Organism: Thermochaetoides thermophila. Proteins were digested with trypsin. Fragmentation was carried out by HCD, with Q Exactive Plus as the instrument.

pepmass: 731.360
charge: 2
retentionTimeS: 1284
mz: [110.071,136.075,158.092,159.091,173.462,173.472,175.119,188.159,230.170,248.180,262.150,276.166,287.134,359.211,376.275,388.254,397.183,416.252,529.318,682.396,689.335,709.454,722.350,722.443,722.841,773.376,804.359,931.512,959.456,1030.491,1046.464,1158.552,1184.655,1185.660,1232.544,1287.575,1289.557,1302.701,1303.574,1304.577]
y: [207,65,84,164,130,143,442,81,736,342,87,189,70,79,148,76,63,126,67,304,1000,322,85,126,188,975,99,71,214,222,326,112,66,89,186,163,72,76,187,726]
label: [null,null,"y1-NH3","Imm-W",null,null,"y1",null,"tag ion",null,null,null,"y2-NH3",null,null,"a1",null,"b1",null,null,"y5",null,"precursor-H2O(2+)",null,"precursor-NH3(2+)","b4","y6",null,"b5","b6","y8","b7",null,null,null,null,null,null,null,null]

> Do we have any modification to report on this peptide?
Yes - a TMT 6/10/11-plex tag on the N-terminus.

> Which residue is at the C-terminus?
The residue is arginine (R).

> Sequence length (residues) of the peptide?
Number of residues: 9.

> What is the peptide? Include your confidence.
1. (tmt)-WNQDWAQER [99%]

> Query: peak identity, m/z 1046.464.
The identity of the m/z 1046.464 peak is y8: the last 8 residues (NQDWAQER), charge 1+.

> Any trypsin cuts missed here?
No.

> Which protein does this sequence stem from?
Sorting nexin MVP1 (CTHT_0072190, G0SFU7, Chaetomium thermophilum), residues 690 to 698.

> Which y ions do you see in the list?
y1, y5, y6 and y8.